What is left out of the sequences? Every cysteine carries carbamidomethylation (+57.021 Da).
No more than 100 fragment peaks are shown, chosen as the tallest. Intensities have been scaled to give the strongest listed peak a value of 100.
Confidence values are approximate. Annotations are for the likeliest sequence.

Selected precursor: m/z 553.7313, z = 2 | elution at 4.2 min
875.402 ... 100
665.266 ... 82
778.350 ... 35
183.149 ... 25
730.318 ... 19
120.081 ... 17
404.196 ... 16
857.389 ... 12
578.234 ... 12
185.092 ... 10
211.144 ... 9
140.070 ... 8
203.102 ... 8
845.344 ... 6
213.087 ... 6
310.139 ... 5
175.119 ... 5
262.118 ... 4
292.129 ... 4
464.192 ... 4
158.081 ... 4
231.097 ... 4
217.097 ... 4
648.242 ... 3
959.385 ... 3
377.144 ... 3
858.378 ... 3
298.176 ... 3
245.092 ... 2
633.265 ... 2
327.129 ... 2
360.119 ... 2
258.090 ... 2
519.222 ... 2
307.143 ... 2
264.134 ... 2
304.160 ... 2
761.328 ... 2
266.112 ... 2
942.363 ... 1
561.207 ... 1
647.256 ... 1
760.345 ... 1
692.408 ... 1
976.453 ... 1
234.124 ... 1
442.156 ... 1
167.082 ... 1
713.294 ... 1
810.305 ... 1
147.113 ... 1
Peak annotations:
- immonium F, 120.081
- y1, 147.113
- a2, 234.124
- b2-NH3, 245.092
- b2, 262.118
- y2, 307.143
- b3-NH3, 360.119
- b3, 377.144
- y3, 404.196
- y4, 519.222
- y5, 633.265
- y6-NH3, 713.294
- y6, 730.318
- y7, 845.344
- y8-NH3, 942.363
- y8, 959.385
Possible peptides:
- FNDPNDPCK, 0.99
Bond coverage: 8 of 8
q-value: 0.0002
Stretches of unproven order: none

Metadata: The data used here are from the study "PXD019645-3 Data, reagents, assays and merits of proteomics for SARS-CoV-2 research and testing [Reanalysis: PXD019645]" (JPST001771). Sample details: material: cells. Protein cleavage by trypsin. Mass spectrometer: Orbitrap Fusion Lumos.